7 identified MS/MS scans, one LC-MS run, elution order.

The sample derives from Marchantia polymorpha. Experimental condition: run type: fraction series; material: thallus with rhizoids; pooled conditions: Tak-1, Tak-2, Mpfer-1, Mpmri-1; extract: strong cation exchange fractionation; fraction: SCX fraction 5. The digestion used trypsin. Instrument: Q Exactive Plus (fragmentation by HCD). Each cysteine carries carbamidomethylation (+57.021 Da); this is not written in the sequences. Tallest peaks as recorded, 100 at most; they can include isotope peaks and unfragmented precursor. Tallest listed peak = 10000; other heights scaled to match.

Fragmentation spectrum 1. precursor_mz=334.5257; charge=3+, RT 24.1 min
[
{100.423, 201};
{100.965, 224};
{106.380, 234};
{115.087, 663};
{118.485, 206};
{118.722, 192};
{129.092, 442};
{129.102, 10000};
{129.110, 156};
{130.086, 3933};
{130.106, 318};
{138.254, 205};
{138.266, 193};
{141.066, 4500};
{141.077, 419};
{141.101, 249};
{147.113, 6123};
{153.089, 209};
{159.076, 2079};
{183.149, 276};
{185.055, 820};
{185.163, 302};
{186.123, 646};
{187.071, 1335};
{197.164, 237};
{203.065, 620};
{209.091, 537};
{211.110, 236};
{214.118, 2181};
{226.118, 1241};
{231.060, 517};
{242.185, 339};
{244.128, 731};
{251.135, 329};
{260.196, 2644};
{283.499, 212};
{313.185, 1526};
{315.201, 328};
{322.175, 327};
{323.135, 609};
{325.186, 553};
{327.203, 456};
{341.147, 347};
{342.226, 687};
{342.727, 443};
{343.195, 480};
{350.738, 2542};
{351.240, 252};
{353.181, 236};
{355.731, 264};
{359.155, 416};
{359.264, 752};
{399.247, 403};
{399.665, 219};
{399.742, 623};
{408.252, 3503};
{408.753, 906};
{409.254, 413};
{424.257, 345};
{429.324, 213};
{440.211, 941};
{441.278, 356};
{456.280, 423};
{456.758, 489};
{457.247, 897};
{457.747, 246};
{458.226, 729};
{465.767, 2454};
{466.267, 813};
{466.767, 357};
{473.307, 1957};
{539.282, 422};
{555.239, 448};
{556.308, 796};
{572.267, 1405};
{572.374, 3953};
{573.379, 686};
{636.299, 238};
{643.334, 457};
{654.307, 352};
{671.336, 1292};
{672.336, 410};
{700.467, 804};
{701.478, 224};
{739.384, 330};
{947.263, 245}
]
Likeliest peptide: ADDKVNVLK, firm
Calculated mass: 1000.5553 Da
Error: -0.0 ppm
Taxon: Marchantia polymorpha
Observed mass: 1000.555 Da
Ion assignments: y1-H2O = 129.102, y1-NH3 = 130.086, y1-H2O M+1 = 130.106, y1 = 147.113, a2 = 159.076, internal-VN-CO = 186.123, b2 = 187.071, internal-DD-CO = 203.065, internal-VN = 214.118, internal-DD = 231.060, y2-H2O = 242.185, internal-DK = 244.128, y2 = 260.196, internal-VNV = 313.185, internal-NVL = 327.203, y6-NH3(2+) = 342.226, y6-NH3(2+) M+1 = 342.727, internal-DKV = 343.195, y6(2+) = 350.738, y6(2+) M+1 = 351.240, internal-DDK = 359.155, y3 = 359.264, y7-H2O(2+) = 399.247, y7-NH3(2+) = 399.742, y7(2+) = 408.252, y7(2+) M+1 = 408.753, y7(2+) M+2 = 409.254, internal-KVNV = 441.278, y4-NH3 = 456.280, y8-H2O(2+) = 456.758, internal-DDKV = 458.226, y8(2+) = 465.767, y8(2+) M+1 = 466.267, y8(2+) M+2 = 466.767, y4 = 473.307, y5 = 572.374, y5 M+1 = 573.379, y6 = 700.467

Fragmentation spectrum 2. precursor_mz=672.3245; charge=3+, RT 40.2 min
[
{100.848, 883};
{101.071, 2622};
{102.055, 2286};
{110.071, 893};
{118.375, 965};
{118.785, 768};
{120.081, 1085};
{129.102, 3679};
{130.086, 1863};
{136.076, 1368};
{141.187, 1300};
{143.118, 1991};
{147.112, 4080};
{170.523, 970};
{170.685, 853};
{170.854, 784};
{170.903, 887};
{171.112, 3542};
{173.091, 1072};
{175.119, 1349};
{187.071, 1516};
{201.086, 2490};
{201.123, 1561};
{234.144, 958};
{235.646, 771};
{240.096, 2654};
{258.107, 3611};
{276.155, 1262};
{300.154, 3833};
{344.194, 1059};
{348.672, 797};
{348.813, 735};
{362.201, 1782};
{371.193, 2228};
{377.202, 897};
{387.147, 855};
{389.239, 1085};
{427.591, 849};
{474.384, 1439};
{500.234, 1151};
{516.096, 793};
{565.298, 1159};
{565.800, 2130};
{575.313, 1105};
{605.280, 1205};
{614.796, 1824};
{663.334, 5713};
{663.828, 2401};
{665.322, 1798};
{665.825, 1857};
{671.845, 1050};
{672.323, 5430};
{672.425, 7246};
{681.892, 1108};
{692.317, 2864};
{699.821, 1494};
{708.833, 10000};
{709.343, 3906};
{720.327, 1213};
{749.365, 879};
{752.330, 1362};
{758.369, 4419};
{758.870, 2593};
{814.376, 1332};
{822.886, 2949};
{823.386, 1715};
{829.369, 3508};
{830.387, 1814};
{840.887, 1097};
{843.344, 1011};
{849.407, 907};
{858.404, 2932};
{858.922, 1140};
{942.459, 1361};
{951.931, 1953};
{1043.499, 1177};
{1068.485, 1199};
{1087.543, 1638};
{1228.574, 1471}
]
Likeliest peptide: LGEAEVSTGQTLHSGADQSK, firm
Calculated mass: 2013.9603 Da
Error: -4.3 ppm
Taxon: Marchantia polymorpha
Observed mass: 2013.952 Da
Ion assignments: immonium Q = 101.071, immonium E = 102.055, immonium H = 110.071, y1-H2O = 129.102, y1-NH3 = 130.086, a2 = 143.118, y1 = 147.112, b2 = 171.112, y3-NH3(2+) = 173.091, internal-GE = 187.071, internal-EA = 201.086, y2 = 234.144, internal-GEA-H2O = 240.096, internal-GEA = 258.107, b3 = 300.154, y3-H2O = 344.194, y3 = 362.201, b4 = 371.193, internal-GEAE = 387.147, b5 = 500.234, y6 = 605.280, y12(2+) = 614.796, y13(2+) = 665.322, y13(2+) M+1 = 665.825, p(3+) = 672.323, y7 = 692.317, y14-H2O(2+) = 699.821, y14(2+) = 708.833, y15-H2O(2+) = 749.365, y15(2+) = 758.369, y15(2+) M+1 = 758.870, y16-NH3(2+) = 814.376, y16(2+) = 822.886, y16(2+) M+1 = 823.386, y8 = 829.369, y17-H2O(2+) = 849.407, y17(2+) = 858.404, y9 = 942.459, y10 = 1043.499, y12 = 1228.574

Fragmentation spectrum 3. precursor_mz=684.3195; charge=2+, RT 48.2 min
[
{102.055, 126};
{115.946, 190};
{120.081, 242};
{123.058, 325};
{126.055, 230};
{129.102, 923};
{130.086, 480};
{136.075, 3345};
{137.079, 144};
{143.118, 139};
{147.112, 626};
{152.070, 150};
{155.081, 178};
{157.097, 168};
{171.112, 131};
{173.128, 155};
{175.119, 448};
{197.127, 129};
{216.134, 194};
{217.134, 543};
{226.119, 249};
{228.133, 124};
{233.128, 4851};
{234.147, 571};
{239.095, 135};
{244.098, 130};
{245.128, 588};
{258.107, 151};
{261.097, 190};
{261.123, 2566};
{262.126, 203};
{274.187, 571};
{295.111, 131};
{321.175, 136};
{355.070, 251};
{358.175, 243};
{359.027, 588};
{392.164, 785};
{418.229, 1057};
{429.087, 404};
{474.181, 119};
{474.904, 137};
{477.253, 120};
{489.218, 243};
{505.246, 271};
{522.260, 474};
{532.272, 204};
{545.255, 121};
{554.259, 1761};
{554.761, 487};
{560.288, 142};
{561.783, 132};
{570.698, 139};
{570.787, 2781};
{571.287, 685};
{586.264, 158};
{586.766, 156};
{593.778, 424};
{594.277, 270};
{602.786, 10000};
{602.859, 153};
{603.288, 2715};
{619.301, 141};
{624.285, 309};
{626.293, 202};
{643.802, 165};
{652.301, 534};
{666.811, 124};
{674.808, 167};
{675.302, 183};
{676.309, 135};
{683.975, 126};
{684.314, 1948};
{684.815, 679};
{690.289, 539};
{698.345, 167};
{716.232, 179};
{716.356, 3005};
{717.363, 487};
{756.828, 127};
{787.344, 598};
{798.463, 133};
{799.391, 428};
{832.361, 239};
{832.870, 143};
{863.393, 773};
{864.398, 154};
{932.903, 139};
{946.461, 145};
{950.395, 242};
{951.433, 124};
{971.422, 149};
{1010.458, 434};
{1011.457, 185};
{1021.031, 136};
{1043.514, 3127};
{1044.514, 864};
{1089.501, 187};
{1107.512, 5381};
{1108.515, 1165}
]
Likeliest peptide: YPPFM(ox)PSNPSSK, firm
Calculated mass: 1366.6227 Da
Error: +1.2 ppm
Taxon: Marchantia polymorpha
Observed mass: 1366.624 Da
Ion assignments: immonium F = 120.081, y1-H2O = 129.102, y1-NH3 = 130.086, immonium Y = 136.075, immonium Y M+1 = 137.079, y1 = 147.112, y2-H2O = 216.134, internal-PF-CO = 217.134, a2 = 233.128, y2 = 234.147, internal-PF = 245.128, b2 = 261.123, b2 M+1 = 262.126, internal-FM(ox) = 295.111, y3 = 321.175, b3 = 358.175, internal-PFM(ox) = 392.164, y4 = 418.229, internal-PPFM(ox) = 489.218, b4 = 505.246, y10-CH4SO(2+) = 522.260, y5 = 532.272, y10-H2O(2+) = 545.255, y10(2+) = 554.259, y10(2+) M+1 = 554.761, y11-CH4SO(2+) = 570.787, y11-CH4SO(2+) M+1 = 571.287, internal-PPFM(ox)P = 586.264, y11-H2O(2+) = 593.778, y11-H2O(2+) M+1 = 594.277, y11(2+) = 602.786, y11(2+) M+1 = 603.288, y6 = 619.301, p(2+) = 684.314, p(2+) M+1 = 684.815, internal-PFM(ox)PSN = 690.289, y7-H2O = 698.345, y7 = 716.356, y7 M+1 = 717.363, y8-CH4SO = 799.391, y8 = 863.393, y8 M+1 = 864.398, y9-CH4SO = 946.461, y9 = 1010.458, y9 M+1 = 1011.457, y10-CH4SO = 1043.514, y10-CH4SO M+1 = 1044.514, y10-H2O = 1089.501, y10 = 1107.512, y10 M+1 = 1108.515

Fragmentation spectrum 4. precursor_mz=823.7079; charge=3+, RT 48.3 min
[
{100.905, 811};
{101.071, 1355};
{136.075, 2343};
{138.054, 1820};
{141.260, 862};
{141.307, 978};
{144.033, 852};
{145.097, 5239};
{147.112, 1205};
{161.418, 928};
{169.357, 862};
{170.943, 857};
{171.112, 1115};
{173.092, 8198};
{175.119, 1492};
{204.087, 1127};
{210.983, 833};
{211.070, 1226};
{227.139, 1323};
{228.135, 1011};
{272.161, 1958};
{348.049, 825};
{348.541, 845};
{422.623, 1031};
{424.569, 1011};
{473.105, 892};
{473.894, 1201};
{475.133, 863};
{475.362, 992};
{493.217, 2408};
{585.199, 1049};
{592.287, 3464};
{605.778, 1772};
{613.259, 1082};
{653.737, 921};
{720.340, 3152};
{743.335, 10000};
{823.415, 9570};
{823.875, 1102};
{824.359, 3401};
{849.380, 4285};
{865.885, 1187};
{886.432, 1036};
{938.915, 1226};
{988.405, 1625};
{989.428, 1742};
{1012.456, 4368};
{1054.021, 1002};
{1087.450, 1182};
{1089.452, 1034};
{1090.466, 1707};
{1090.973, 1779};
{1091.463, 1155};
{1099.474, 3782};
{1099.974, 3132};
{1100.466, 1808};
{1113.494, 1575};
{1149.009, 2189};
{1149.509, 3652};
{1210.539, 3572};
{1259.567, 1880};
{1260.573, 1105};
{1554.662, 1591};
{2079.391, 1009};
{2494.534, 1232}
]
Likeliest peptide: TAVGYTQGHTENPTYEQVCTGR, firm
Calculated mass: 2468.1027 Da
Error: -0.3 ppm
Taxon: Marchantia polymorpha
Observed mass: 2468.102 Da
Ion assignments: immonium Q = 101.071, immonium Y = 136.075, a2 = 145.097, internal-AV = 171.112, b2 = 173.092, y1 = 175.119, internal-QV = 228.135, b3 = 272.161, y4 = 493.217, y5 = 592.287, y10(2+) = 605.778, y6 = 720.340, y7 = 849.380, y15-H2O(2+) = 865.885, y16(2+) = 938.915, y17(2+) = 989.428, y8 = 1012.456, y19-H2O(2+) = 1090.466, y19-H2O(2+) M+1 = 1090.973, y19(2+) = 1099.474, y19(2+) M+1 = 1099.974, y9 = 1113.494, y20(2+) = 1149.009, y20(2+) M+1 = 1149.509, y10 = 1210.539, b12 = 1259.567, b12 M+1 = 1260.573, y13 = 1554.662

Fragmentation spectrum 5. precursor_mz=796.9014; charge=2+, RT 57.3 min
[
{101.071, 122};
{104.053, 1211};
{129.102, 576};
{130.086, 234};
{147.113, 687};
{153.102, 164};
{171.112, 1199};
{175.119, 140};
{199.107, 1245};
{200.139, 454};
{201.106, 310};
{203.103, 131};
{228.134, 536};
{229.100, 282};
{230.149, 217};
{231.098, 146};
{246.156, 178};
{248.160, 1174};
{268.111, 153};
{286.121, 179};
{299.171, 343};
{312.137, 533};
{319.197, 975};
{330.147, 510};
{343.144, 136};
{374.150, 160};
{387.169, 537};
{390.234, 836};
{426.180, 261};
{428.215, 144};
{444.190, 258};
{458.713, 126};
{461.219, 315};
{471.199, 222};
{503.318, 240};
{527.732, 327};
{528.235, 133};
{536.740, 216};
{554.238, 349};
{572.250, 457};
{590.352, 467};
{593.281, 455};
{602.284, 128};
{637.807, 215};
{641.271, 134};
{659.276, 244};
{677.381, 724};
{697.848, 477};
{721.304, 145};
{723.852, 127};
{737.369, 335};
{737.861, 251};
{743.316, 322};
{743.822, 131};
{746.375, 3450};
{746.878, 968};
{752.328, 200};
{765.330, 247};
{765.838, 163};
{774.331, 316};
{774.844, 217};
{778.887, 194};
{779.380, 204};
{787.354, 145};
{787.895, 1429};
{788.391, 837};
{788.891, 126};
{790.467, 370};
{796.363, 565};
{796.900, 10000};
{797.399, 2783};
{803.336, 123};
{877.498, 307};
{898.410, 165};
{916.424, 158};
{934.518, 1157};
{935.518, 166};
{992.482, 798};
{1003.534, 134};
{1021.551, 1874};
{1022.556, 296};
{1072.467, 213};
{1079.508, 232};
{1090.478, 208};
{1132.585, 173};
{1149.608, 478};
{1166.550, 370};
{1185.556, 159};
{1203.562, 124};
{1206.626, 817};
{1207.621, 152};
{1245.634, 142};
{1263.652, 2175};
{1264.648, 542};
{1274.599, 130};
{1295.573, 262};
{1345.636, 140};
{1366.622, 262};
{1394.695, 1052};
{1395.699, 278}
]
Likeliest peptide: TPMGGQSGSLSSLAATK, firm
Calculated mass: 1591.7876 Da
Error: +0.4 ppm
Observed mass: 1591.788 Da
Ion assignments: immonium Q = 101.071, immonium M = 104.053, y1-H2O = 129.102, y1-NH3 = 130.086, y1 = 147.113, a2 = 171.112, b2 = 199.107, internal-PM-CO = 201.106, internal-PM = 229.100, y2-H2O = 230.149, y2 = 248.160, internal-PMG = 286.121, b3-H2O = 312.137, y3 = 319.197, b3 = 330.147, internal-PMGG = 343.144, internal-MGGQ = 374.150, b4 = 387.169, y4 = 390.234, b5-H2O = 426.180, b5 = 444.190, internal-PMGGQ = 471.199, y5 = 503.318, b6-H2O = 554.238, b6 = 572.250, y6 = 590.352, b7-H2O = 641.271, b7 = 659.276, y7 = 677.381, y15(2+) = 697.848, y16-H2O(2+) = 737.369, y16-NH3(2+) = 737.861, y16(2+) = 746.375, y16(2+) M+1 = 746.878, p-H2O(2+) = 787.895, p-H2O(2+) M+1 = 788.391, p-H2O(2+) M+2 = 788.891, y8 = 790.467, p(2+) = 796.900, p(2+) M+1 = 797.399, b9 = 803.336, y9 = 877.498, b10-H2O = 898.410, b10 = 916.424, y10 = 934.518, y10 M+1 = 935.518, y11-H2O = 1003.534, y11 = 1021.551, y11 M+1 = 1022.556, b12-H2O = 1072.467, b12 = 1090.478, y12-NH3 = 1132.585, y12 = 1149.608, b13-H2O = 1185.556, b13 = 1203.562, y13 = 1206.626, y13 M+1 = 1207.621, y14-H2O = 1245.634, y14 = 1263.652, y14 M+1 = 1264.648, b14 = 1274.599, b15 = 1345.636, y15 = 1394.695, y15 M+1 = 1395.699
Likely co-fragmented peptide: NLAESSPFTSAQDAR [z=2] - y1 = 175.119, b2 = 228.134, y2 = 246.156, b3 = 299.171, b4 = 428.215, y9 = 992.482, y10 = 1079.508, y13 = 1366.622

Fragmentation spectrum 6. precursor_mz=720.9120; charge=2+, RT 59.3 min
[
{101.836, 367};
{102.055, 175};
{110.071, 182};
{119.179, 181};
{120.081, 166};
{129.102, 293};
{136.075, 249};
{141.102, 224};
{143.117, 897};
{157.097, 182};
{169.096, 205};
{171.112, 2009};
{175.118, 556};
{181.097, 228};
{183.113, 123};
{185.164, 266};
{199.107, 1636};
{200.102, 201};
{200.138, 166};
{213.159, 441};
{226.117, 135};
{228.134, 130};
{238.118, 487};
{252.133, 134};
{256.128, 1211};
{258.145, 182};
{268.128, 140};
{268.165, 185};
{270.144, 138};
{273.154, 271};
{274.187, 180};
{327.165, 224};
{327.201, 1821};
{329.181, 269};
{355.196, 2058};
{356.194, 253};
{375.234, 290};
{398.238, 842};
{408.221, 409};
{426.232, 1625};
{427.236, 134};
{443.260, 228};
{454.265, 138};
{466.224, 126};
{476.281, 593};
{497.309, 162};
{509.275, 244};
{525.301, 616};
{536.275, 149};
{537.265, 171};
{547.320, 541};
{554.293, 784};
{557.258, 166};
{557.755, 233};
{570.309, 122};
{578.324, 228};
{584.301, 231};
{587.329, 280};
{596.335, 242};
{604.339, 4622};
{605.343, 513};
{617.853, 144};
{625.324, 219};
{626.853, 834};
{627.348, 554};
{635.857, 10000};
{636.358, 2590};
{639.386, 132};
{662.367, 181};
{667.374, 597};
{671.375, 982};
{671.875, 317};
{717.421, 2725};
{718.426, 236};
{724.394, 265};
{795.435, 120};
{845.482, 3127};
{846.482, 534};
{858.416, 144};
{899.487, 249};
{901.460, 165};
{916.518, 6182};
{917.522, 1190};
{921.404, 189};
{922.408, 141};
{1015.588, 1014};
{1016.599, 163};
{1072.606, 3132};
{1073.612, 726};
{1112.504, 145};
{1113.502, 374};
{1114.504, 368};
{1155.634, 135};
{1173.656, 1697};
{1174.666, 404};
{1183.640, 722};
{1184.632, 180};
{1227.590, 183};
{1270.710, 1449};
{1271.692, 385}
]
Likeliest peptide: VAPTGVAQIGATTVR, firm
Calculated mass: 1439.8096 Da
Error: -0.1 ppm
Observed mass: 1439.809 Da
Ion assignments: internal-GV-CO = 129.102, internal-AP-CO = 141.102, a2 = 143.117, internal-GV = 157.097, internal-AP = 169.096, b2 = 171.112, y1 = 175.118, internal-PT-H2O = 181.097, internal-PT = 199.107, internal-AQ = 200.102, internal-GVA = 228.134, internal-PTG-H2O = 238.118, internal-APT-H2O = 252.133, internal-PTG = 256.128, internal-TGV = 258.145, b3 = 268.165, internal-APT = 270.144, y2 = 274.187, internal-APTG = 327.165, internal-TGVA = 329.181, internal-PTGV = 355.196, internal-GVAQ = 356.194, y3 = 375.234, a5 = 398.238, b5-H2O = 408.221, b5 = 426.232, b5 M+1 = 427.236, y4 = 476.281, a6 = 497.309, b6 = 525.301, y5 = 547.320, internal-PTGVAQ = 554.293, b7-H2O = 578.324, y12(2+) = 587.329, b7 = 596.335, y6 = 604.339, y6 M+1 = 605.343, y13-H2O(2+) = 626.853, y13(2+) = 635.857, y13(2+) M+1 = 636.358, y14-H2O(2+) = 662.367, y14(2+) = 671.375, y14(2+) M+1 = 671.875, y7 = 717.421, y7 M+1 = 718.426, b8 = 724.394, y8 = 845.482, y8 M+1 = 846.482, y9-NH3 = 899.487, y9 = 916.518, y9 M+1 = 917.522, y10 = 1015.588, y10 M+1 = 1016.599, y11 = 1072.606, y11 M+1 = 1073.612, y12-H2O = 1155.634, y12 = 1173.656, y12 M+1 = 1174.666, y13 = 1270.710

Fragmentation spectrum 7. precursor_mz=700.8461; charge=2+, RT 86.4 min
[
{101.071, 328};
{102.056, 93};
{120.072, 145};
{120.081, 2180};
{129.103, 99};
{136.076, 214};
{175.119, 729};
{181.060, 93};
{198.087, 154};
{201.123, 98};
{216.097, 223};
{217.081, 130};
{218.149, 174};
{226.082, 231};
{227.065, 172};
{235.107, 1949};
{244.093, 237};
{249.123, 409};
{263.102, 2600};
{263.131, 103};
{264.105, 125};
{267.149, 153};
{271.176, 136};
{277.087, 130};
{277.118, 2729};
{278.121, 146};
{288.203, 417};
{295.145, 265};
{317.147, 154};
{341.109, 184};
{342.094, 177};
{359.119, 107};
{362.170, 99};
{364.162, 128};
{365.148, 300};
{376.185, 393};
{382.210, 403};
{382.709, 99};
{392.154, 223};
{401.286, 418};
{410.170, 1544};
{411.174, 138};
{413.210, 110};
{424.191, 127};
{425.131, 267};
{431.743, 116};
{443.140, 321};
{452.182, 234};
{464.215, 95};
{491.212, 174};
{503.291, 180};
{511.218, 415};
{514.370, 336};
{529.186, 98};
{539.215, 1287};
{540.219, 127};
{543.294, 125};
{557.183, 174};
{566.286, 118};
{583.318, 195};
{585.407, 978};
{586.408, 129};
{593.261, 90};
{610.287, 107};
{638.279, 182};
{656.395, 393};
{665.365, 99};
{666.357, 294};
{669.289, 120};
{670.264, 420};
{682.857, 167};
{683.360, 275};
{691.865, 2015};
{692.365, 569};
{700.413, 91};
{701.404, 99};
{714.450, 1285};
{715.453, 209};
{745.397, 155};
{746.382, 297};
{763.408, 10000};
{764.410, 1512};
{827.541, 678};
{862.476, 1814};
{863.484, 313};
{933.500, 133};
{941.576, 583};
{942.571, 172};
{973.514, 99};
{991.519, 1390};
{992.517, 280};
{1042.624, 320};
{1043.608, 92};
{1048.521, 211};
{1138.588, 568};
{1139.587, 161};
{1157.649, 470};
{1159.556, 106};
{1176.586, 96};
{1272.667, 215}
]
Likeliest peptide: DFFEVPYSQLR, firm
Calculated mass: 1399.6772 Da
Error: +0.3 ppm
Observed mass: 1399.678 Da
Ion assignments: immonium Q = 101.071, immonium E = 102.056, immonium F = 120.081, immonium Y = 136.076, y1 = 175.119, internal-SQ-H2O = 198.087, internal-SQ = 216.097, a2 = 235.107, internal-FE-CO = 249.123, b2 = 263.102, b2 M+1 = 264.105, internal-FF-CO = 267.149, y2-NH3 = 271.176, internal-FE = 277.118, internal-FE M+1 = 278.121, y2 = 288.203, internal-FF = 295.145, internal-FEV = 376.185, y6(2+) = 382.210, y6(2+) M+1 = 382.709, b3 = 410.170, b3 M+1 = 411.174, y7(2+) = 431.743, y4 = 503.291, a4 = 511.218, b4 = 539.215, b4 M+1 = 540.219, a5 = 610.287, b5 = 638.279, y5 = 666.357, y6-H2O = 745.397, y6-NH3 = 746.382, y6 = 763.408, y6 M+1 = 764.410, y7 = 862.476, y7 M+1 = 863.484, y8-H2O = 973.514, y8 = 991.519, y8 M+1 = 992.517, y9 = 1138.588, y9 M+1 = 1139.587